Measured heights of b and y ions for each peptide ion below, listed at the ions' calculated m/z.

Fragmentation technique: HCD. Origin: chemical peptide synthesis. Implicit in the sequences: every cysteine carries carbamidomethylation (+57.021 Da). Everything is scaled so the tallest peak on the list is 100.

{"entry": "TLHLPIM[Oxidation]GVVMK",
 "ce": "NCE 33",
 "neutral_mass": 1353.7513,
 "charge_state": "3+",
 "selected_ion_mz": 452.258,
 "data": [[147.11, 70, "y_1"], [215.14, 36, "b_2"], [278.15, 77, "y_2"], [281.67, 34, "b_5(2+)"], [338.21, 7, "b_6(2+)"], [340.68, 4, "y_6(2+)"], [352.20, 99, "b_3"], [377.22, 56, "y_3"], [440.24, 4, "b_8(2+)"], [445.75, 6, "y_8(2+)"], [465.28, 100, "b_4"], [476.29, 11, "y_4"], [533.31, 99, "y_5"], [562.33, 52, "b_5"], [627.36, 5, "y_11(2+)"], [675.42, 50, "b_6"], [680.35, 64, "y_6"], [793.43, 4, "y_7"], [822.45, 4, "b_7"], [879.48, 7, "b_8"], [890.48, 7, "y_8"]]}

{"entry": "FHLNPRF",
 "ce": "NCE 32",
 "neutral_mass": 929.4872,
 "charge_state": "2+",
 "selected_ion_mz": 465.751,
 "data": [[166.09, 15, "y_1"], [285.13, 65, "b_2"], [392.22, 61, "y_6(2+)"], [398.22, 8, "b_3"], [419.24, 14, "y_3"], [512.26, 4, "b_4"], [533.28, 38, "y_4"], [646.37, 100, "y_5"], [783.43, 7, "y_6"]]}

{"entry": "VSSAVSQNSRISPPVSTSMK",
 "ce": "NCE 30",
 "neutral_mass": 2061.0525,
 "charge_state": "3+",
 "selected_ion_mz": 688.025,
 "data": [[147.11, 7, "y_1"], [187.11, 30, "b_2"], [278.15, 4, "y_2"], [345.18, 13, "b_4"], [365.19, 6, "y_3"], [423.72, 13, "y_8(2+)"], [466.23, 4, "y_4"], [553.27, 10, "y_5"], [645.35, 1, "y_12(2+)"], [702.37, 9, "y_13(2+)"], [749.39, 10, "y_7"], [766.40, 12, "y_14(2+)"], [773.38, 6, "b_8"], [809.91, 100, "y_15(2+)"], [846.44, 25, "y_8"], [859.45, 55, "y_16(2+)"], [894.97, 27, "y_17(2+)"], [933.47, 6, "y_9"], [938.48, 67, "y_18(2+)"], [982.00, 49, "y_19(2+)"], [1046.56, 1, "y_10"]]}

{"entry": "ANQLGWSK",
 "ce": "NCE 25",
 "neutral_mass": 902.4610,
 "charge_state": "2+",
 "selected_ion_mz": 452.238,
 "data": [[147.11, 11, "y_1"], [186.09, 37, "b_2"], [234.14, 31, "y_2"], [314.15, 28, "b_3"], [359.70, 11, "y_6(2+)"], [416.72, 15, "y_7(2+)"], [420.22, 9, "y_3"], [427.23, 8, "b_4"], [477.25, 100, "y_4"], [590.33, 68, "y_5"], [670.33, 2, "b_6"], [718.39, 64, "y_6"], [832.43, 8, "y_7"]]}

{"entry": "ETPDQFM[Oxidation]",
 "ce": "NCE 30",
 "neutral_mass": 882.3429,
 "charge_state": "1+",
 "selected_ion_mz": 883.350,
 "data": [[166.05, 19, "y_1"], [231.10, 3, "b_2"], [313.12, 35, "y_2"], [441.18, 10, "y_3"], [556.21, 4, "y_4"], [571.24, 8, "b_5"], [653.26, 100, "y_5"], [718.30, 4, "b_6"], [754.31, 2, "y_6"]]}

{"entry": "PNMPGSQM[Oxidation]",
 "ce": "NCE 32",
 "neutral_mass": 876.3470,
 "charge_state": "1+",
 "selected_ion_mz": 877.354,
 "data": [[166.05, 4, "y_1"], [212.10, 26, "b_2"], [294.11, 4, "y_2"], [343.14, 12, "b_3"], [381.14, 5, "y_3"], [440.20, 4, "b_4"], [535.22, 100, "y_5"], [584.25, 5, "b_6"], [666.26, 15, "y_6"], [712.31, 7, "b_7"]]}